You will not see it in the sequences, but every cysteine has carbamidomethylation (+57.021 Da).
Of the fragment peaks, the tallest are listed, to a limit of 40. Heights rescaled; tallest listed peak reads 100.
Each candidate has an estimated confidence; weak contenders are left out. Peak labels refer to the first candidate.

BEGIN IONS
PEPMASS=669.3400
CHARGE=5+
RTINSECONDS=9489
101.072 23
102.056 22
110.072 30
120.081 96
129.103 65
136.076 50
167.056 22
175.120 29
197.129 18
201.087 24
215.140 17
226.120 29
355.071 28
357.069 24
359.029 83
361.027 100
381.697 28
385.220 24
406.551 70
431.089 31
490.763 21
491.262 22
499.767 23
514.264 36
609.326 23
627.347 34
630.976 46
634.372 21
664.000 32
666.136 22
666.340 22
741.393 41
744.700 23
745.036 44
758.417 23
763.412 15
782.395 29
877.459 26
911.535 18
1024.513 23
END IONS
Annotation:
175.120,y1 +R
381.697,y6^2
609.326,y10^2
406.551,y10^3
630.976,y16^3
664.000,y17^3 +V
744.700,y19^3 +NQ
782.395,y20^3 +L
385.220,b3 +RID
514.264,b4 +E
627.347,b5 +I
741.393,b6 +N
499.767,b8^2 +KE
490.763,b8-H2O^2
101.072,imm. Q
102.056,imm. E
491.262,b8-H2O^2 M+1
745.036,y19^3 M+1
Best candidate: RIDEINKELNQVMEQLGDARIDRQESSR - good
Molecular formula: C136H232N46O50S; Calculated monoisotopic mass: 3341.6746 Da; Share of listed intensity explained: 42%; Backbone bonds with an ion: 11 of 27; From protein: Structural maintenance of chromosomes protein 1A (SMC1A, Q14683); Neutral mass: 3341.664 Da; Residues the ladder does not order: R1-D3, K7-E8, N10-Q11, M13-D18, A19-D22, R23-S27

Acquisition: Source species: Homo sapiens. Sample details: material: peripheral blood mononuclear cells; treatment: untreated control; extract: nuclear proteins; method: Q Exactive LC-MS/MS. The protein sample was treated with trypsin for digestion. Spectra were acquired by HCD fragmentation.